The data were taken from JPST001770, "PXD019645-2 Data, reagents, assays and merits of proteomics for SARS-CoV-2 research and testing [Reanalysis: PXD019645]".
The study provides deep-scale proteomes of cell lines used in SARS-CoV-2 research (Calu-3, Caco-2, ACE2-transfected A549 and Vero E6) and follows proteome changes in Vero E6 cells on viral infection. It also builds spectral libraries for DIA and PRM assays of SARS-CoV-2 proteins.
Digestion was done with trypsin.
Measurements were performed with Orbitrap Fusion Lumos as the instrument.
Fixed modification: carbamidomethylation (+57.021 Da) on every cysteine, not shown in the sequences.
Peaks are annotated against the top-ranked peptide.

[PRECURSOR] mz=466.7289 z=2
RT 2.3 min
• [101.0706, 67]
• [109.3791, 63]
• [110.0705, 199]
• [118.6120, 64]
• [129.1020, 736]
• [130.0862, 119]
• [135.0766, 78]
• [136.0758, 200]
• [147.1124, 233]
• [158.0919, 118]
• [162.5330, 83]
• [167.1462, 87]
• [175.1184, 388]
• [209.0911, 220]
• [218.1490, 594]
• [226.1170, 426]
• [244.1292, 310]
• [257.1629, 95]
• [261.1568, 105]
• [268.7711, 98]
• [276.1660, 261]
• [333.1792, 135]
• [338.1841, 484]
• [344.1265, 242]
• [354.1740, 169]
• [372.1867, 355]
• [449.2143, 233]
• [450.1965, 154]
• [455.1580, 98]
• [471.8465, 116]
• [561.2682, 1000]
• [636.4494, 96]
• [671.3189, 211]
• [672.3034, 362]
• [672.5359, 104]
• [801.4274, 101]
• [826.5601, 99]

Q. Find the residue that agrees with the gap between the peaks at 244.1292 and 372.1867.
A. The two peaks differ by 128.0575; this matches glutamine (Q), residue mass 128.0586.

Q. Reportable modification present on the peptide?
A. No modifications to list.

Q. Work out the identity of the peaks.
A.
* 101.0706 = imm. Q
* 129.1020 = y1-H2O
* 130.0862 = y1-NH3
* 147.1124 = y1
* 218.1490 = y2
* 226.1170 = b2-H2O
* 244.1292 = b2
* 333.1792 = y3
* 344.1265 = int(PMD)
* 354.1740 = b3-H2O
* 372.1867 = b3
* 561.2682 = y5
* 671.3189 = y6-H2O
* 672.3034 = y6-NH3

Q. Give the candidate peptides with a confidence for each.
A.
  DKQPMDAK	strong

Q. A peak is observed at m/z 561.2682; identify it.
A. The ion observed at m/z 561.2682 is y5. It represents the last 5 residues (PMDAK), charge 1+.